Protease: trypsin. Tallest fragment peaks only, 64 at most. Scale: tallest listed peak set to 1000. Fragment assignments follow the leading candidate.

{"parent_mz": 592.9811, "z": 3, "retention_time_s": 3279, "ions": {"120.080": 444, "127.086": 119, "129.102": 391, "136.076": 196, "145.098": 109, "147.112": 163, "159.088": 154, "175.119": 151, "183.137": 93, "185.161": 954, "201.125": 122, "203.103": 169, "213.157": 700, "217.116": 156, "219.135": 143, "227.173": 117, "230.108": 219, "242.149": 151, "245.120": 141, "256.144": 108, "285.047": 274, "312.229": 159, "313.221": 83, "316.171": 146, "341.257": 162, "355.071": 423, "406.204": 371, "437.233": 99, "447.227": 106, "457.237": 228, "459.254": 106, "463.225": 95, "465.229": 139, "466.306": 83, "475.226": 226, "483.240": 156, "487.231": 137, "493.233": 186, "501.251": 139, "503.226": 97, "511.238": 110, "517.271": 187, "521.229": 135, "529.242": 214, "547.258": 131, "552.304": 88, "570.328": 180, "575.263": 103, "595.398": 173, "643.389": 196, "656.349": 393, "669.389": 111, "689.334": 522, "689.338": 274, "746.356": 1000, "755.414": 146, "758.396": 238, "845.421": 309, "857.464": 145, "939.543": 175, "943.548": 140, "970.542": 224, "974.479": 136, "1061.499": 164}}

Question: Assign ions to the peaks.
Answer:
- y1 +R, 175.119
- y4 +GSS, 406.204
- y6 +PW, 689.338
- y7 +G, 746.356
- y8 +V, 845.421
- y9 +E, 974.479
- y10 +S, 1061.499
- b2 +VI, 213.157
- b3 +V, 312.229
- y2-17, 245.120
- y5-17, 575.263
- a2, 185.161
- immonium F, 120.080

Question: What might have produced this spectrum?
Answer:
1) VIVVTGFSEVGPWGSSR (prob. 99%)

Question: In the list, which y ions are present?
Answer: y1, y4, y6, y7, y8, y9 and y10.

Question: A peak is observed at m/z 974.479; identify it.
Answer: The ion at m/z 974.479 is y9, corresponding to the last 9 residues (EVGPWGSSR), charge 1+.